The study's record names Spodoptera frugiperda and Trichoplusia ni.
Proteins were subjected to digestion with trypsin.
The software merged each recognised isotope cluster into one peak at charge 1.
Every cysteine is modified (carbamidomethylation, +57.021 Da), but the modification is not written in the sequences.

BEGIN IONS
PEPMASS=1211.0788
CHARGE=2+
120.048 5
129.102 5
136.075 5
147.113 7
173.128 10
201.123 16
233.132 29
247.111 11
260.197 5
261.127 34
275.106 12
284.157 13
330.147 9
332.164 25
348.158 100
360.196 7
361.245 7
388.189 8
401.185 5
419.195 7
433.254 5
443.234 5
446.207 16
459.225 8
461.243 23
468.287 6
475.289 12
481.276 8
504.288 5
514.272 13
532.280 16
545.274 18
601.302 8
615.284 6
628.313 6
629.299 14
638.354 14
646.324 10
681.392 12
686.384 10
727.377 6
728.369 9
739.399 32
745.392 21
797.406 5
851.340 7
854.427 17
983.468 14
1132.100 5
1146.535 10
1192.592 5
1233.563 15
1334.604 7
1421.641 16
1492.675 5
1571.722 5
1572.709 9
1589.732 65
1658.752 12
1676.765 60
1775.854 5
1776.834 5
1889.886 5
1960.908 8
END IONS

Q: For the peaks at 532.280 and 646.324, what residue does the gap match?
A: The two peaks differ by 114.044; this matches asparagine (N), residue mass 114.043.

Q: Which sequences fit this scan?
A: TVM[Oxidation]IANVSPASTSYEDTYNTLK (0.99)

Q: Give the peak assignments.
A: 348.158 (b3), 1589.732 (y14), 1676.765 (y15), 261.127 (int(M[Oxidation]I)), 739.399 (y6), 233.132 (int(M[Oxidation]I-CO)), 332.164 (int(M[Oxidation]IA)), 461.243 (b4), 745.392 (b7), 854.427 (y7), 446.207 (int(M[Oxidation]IAN)), 532.280 (b5), 1421.641 (y12), 201.123 (b2), 1233.563 (y10), 629.299 (b6-NH3), 983.468 (y8), 638.354 (y5), 514.272 (b5-H2O), 1658.752 (y15-H2O), 681.392 (b7-CH4SO), 475.289 (y4), 247.111 (int(VM[Oxidation])), 1146.535 (y9), 646.324 (b6), 173.128 (a2), 728.369 (b7-NH3), 330.147 (b3-H2O), 1572.709 (y14-NH3), 1960.908 (y18), 360.196 (int(VM[Oxidation]I)), 147.113 (y1), 1334.604 (y11), 361.245 (y3), 727.377 (b7-H2O), 628.313 (b6-H2O), 136.075 (immonium Y), 260.197 (y2), 1492.675 (y13), 129.102 (y1-H2O), 443.234 (b4-H2O), 504.288 (a5), 1571.722 (y14-H2O), 1889.886 (y17)

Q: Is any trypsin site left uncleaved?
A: No missed sites.

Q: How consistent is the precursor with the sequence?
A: The calculated m/z is 1211.0781, so the error is +0.5 ppm.